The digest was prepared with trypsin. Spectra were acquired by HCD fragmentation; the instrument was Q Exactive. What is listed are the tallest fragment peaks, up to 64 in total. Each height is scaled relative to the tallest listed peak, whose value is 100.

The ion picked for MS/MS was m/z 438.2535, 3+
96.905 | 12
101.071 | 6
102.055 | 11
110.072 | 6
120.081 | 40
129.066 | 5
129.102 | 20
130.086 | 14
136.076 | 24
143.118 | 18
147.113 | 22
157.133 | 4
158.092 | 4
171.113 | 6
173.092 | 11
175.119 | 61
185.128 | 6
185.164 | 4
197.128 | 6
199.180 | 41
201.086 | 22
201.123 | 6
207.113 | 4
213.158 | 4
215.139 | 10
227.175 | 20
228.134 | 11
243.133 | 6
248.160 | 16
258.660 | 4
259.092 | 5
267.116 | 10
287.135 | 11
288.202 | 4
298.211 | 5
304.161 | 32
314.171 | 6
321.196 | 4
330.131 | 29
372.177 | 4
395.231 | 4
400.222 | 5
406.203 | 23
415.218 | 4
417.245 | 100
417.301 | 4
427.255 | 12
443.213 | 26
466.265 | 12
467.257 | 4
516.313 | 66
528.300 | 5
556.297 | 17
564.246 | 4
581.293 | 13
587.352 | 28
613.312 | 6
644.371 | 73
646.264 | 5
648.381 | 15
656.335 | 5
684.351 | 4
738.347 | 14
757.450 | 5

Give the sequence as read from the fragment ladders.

Precursor neutral mass is 1311.739 Da (m/z 438.2535, charge state 3+).

y ions in order from the C-terminus, measured from water plus a proton (19.018):
y1 175.119: +156.101 = R
y2 304.161: +129.042 = E
y3 417.245: +113.084 = L/I
y4 516.313: +99.068 = V
y5 587.352: +71.039 = A
y6 644.371: +57.019 = G
y7 757.450: +113.079 = L/I
Beyond the last y ion, up to the whole peptide (MH+): 555.30 = a stretch that the mass alone does not identify

The b-ion series, read from the N-terminus, with a start of 1.007 (one proton):
b2 227.175: +226.168 = tentatively L/I + L/I
b3 298.211: +71.036 = A
b4 427.255: +129.044 = E
b5 556.297: +129.042 = E

Result: <gap 226.168>AEELGAVLER, incomplete where a mass is shown. Read L as L or I.

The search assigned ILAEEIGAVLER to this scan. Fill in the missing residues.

226.168 = IL (calculated 226.168)
The whole peptide comes to 1311.740 Da, against 1311.739 measured.

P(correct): 0.99
Assigned peaks: internal GA-CO = 101.071, imm E = 102.055, internal GA = 129.066, internal IG-CO = 143.118, internal LA-CO = 157.133, y_1-NH3 = 158.092, internal IG = 171.113, internal AE-CO = 173.092, y_1 = 175.119, internal LA = 185.128, internal VL-CO = 185.164, a_2 = 199.180, internal AE = 201.086, internal VL = 213.158, internal EI-CO = 215.139, b_2 = 227.175, internal GAV = 228.134, internal EI = 243.133, y_4(2+) = 258.660, internal EE = 259.092, y_2-NH3 = 287.135, b_3 = 298.211, y_2 = 304.161, internal LAE = 314.171, internal AEE = 330.131, internal EEI = 372.177, y_3-NH3 = 400.222, y_3 = 417.245, b_4 = 427.255, internal LAEE = 443.213, y_4 = 516.313, a_5 = 528.300, b_5 = 556.297, y_5 = 587.352, y_6 = 644.371, y_7 = 757.450